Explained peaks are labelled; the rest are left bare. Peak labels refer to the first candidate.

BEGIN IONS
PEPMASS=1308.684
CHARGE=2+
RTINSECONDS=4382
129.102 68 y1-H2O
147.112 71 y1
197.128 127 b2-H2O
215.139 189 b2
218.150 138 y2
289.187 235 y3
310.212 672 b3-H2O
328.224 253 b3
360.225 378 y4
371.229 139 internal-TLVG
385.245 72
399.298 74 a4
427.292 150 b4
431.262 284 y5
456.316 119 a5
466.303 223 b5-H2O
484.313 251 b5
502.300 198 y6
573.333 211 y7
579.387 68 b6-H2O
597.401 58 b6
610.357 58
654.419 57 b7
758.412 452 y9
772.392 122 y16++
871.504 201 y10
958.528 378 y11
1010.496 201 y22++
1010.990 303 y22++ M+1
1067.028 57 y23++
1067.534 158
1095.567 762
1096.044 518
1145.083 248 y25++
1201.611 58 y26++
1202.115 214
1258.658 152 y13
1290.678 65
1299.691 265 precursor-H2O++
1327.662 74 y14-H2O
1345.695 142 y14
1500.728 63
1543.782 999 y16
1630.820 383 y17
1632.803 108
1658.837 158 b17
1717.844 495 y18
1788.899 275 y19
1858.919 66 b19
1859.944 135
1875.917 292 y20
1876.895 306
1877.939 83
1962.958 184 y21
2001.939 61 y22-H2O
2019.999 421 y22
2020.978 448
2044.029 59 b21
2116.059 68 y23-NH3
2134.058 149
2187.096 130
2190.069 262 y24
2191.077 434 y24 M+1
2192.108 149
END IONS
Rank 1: ITLVGLGSSASSPTSYHSLGQAAAAAAK
Assignment confidence: 0.99
Not ruled out: nothing close
PTMs: none; Molecular formula: C113H186N32O39; Calculated monoisotopic mass: 2615.3555 Da; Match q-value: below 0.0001; Observed mass: 2615.353 Da

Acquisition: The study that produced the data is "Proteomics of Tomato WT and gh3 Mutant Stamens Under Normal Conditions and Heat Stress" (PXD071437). Source organism: Solanum lycopersicum. Conditions of this sample: strain: Micro-Tom; material: stamens from 10 mm floral buds. Digested with trypsin. Spectrometer: Q Exactive.